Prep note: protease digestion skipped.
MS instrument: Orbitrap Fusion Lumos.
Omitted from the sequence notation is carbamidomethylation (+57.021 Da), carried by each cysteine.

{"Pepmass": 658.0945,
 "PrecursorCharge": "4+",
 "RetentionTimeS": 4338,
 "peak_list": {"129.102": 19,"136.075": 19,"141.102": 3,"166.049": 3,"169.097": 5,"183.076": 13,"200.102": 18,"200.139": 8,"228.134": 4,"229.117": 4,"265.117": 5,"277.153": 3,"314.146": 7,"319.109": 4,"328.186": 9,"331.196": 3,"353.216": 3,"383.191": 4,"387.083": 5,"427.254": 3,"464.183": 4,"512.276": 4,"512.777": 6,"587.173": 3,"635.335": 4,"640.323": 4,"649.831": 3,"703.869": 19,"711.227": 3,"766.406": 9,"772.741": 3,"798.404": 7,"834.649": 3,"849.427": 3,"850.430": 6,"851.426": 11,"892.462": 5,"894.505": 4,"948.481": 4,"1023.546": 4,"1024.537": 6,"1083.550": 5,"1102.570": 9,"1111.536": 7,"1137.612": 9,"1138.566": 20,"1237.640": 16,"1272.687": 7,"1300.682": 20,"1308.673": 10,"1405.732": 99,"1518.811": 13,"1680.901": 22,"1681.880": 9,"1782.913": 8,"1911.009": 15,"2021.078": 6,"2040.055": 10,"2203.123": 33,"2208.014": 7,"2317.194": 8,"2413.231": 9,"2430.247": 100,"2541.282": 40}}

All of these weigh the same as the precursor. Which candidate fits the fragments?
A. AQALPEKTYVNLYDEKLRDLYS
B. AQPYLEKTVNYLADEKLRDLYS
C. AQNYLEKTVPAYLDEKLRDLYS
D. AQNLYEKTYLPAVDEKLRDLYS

AQNLYEKTYLPAVDEKLRDLYS, labeled D. In terms of matched b and y ions, the counts are 7 for A, 7 for B, 14 for C and 20 for D.

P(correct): 0.99
Matched peaks: 766.41 -> y6, 894.51 -> y7, 1023.55 -> y8, 512.28 -> y8²⁺, 1138.57 -> y9, 1237.64 -> y10, 1308.67 -> y11, 1405.73 -> y12, 1518.81 -> y13, 1681.88 -> y14, 1782.91 -> y15, 1911.01 -> y16, 2040.06 -> y17, 2203.12 -> y18, 772.74 -> y19³⁺, 2430.25 -> y20, 200.10 -> b2, 314.15 -> b3, 948.48 -> b8, 1111.54 -> b9, 2413.23 -> y20-NH3, 2541.28 -> y21-NH3, 183.08 -> b2-NH3, 1083.55 -> a9, 141.10 -> internal PA-CO, 169.10 -> internal PA, 200.14 -> internal NL-CO, 228.13 -> internal NL, 229.12 -> internal DL, 265.12 -> internal TY, 277.15 -> internal LY, 383.19 -> internal PAVD, 136.08 -> immonium Y